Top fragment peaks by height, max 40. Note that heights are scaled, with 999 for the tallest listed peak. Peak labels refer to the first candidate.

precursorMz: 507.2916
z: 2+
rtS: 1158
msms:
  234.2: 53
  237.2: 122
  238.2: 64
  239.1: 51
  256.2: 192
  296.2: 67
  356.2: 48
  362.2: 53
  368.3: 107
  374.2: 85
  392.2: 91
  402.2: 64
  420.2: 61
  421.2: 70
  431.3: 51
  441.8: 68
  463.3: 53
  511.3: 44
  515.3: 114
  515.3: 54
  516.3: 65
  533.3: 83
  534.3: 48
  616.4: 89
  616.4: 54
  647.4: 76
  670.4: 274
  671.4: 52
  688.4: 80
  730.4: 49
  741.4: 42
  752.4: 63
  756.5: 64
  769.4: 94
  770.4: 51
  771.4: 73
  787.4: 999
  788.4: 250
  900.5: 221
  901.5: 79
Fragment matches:
787.4 → y7
788.4 → y7 isotope
900.5 → y8
256.2 → a3
237.2 → y2-H2O
515.3 → y4
368.3 → y3
769.4 → y7-H2O
616.4 → y5
901.5 → y8 isotope
730.4 → y6
741.4 → b7-H2O
Assignment: IIGNTFIHV (0.99)
Modifications: none; Chemical formula: C48H76N12O12; Bond coverage: 6 of 8; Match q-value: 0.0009; Source protein: GMP synthase [glutamine-hydrolyzing] (GUA1, P38625); Position in protein: 306-314; Species: Saccharomyces cerevisiae; Observed mass: 1012.569 Da; Cleavage: one end was not made by the enzyme; Order not fixed by the main ion series: I7-V9

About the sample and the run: Organism of origin: Saccharomyces cerevisiae. The sample: strain: BY4741; material: isolated vacuoles; genotype: wild type; time: stationary phase. The protease used was trypsin. Fragment masses are of low resolution, good to about 0.5 m/z.